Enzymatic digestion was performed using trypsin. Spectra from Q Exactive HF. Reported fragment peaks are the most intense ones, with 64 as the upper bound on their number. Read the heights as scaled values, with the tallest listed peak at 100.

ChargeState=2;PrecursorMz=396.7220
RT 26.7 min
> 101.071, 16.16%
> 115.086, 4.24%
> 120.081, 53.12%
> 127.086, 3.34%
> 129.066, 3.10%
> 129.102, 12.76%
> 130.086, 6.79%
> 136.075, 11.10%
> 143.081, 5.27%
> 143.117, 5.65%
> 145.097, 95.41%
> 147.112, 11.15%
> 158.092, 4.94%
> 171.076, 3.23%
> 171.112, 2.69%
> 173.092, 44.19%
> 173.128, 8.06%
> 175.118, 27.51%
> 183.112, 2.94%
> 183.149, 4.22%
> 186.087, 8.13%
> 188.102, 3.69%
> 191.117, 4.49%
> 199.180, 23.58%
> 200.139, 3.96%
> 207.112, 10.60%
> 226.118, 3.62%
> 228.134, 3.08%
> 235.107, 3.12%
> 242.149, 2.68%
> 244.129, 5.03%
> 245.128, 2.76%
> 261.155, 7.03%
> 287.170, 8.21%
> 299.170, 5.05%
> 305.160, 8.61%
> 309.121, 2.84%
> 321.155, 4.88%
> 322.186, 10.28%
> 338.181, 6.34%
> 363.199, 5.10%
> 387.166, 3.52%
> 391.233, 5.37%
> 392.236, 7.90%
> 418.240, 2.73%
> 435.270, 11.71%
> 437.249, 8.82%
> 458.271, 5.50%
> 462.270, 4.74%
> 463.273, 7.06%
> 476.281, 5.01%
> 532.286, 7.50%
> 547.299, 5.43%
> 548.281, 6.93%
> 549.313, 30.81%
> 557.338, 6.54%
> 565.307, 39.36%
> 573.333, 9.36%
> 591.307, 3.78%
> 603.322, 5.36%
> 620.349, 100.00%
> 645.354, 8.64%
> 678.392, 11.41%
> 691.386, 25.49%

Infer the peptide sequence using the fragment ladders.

The precursor ion at m/z 396.7220 carries charge 2+, so its neutral mass is 791.429 Da.

The y series goes from the C-terminus, and its starting value is water plus a proton (19.018):
y1 175.118: +156.100 = R
y2 322.186: +147.068 = F
y3 435.270: +113.084 = L/I
y4 549.313: +114.043 = N
y5 620.349: +71.036 = A
y6 691.386: +71.037 = A
Final y -> MH+: 101.05 = T

b ions read from the N-terminal end; the starting point is a proton (1.007):
b2 173.092: +172.085 = possibly A + T
b3 244.129: +71.037 = A

The spectrum is assigned to TAANLFR, calculated mass 791.429 Da. The steps do not tell L from I, so the letters chosen there are not shown by the ladders.

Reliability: 0.99
Peak identities: 115.086 [int. AA-CO]; 120.081 [immonium F]; 143.081 [int. AA]; 145.097 [a2]; 158.092 [y1-NH3]; 173.092 [b2]; 175.118 [y1]; 186.087 [int. AN]; 200.139 [int. NL-CO]; 226.118 [b3-H2O]; 228.134 [int. NL]; 244.129 [b3]; 299.170 [int. ANL]; 305.160 [y2-NH3]; 322.186 [y2]; 418.240 [y3-NH3]; 435.270 [y3]; 532.286 [y4-NH3]; 549.313 [y4]; 603.322 [y5-NH3]; 620.349 [y5]; 691.386 [y6]